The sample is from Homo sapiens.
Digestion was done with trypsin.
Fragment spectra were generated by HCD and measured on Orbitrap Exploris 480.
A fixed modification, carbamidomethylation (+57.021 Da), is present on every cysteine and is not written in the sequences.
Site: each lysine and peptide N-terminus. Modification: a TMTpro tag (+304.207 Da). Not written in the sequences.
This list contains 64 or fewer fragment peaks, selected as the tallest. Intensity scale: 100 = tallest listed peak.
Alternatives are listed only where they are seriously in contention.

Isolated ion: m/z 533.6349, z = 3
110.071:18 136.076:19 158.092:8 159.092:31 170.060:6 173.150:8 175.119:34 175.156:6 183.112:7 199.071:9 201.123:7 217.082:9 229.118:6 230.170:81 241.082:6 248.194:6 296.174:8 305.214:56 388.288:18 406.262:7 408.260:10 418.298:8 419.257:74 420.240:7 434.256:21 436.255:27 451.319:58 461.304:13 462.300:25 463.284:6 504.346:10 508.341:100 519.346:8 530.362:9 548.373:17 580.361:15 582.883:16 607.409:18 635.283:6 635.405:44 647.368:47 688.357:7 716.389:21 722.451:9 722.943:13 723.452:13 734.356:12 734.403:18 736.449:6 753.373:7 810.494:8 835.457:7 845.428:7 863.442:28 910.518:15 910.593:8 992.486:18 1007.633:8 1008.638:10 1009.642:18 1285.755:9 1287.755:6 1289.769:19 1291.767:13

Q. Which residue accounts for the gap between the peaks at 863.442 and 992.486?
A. The distance between the peaks is 129.044, which fits the residue mass of glutamate (E), 129.043.

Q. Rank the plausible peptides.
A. {"NIDSEEVGK": "99%"}

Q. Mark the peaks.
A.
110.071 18 ?
136.076 19 ?
158.092 8 ?
159.092 31 ?
170.060 6 ?
173.150 8 ?
175.119 34 ?
175.156 6 ?
183.112 7 ?
199.071 9 ?
201.123 7 ?
217.082 9 ?
229.118 6 ?
230.170 81 ?
241.082 6 ?
248.194 6 ?
296.174 8 ?
305.214 56 whole tag
388.288 18 ?
406.262 7 ?
408.260 10 ?
418.298 8 ?
419.257 74 b1
420.240 7 ?
434.256 21 ?
436.255 27 ?
451.319 58 y1
461.304 13 ?
462.300 25 ?
463.284 6 ?
504.346 10 a2
508.341 100 y2
519.346 8 ?
530.362 9 ?
548.373 17 ?
580.361 15 ?
582.883 16 ?
607.409 18 y3
635.283 6 ?
635.405 44 ?
647.368 47 b3
688.357 7 ?
716.389 21 b4-H2O
722.451 9 ?
722.943 13 ?
723.452 13 ?
734.356 12 ?
734.403 18 b4
736.449 6 y4
753.373 7 ?
810.494 8 ?
835.457 7 ?
845.428 7 b5-H2O
863.442 28 b5
910.518 15 ?
910.593 8 ?
992.486 18 b6
1007.633 8 ?
1008.638 10 ?
1009.642 18 ?
1285.755 9 ?
1287.755 6 ?
1289.769 19 ?
1291.767 13 ?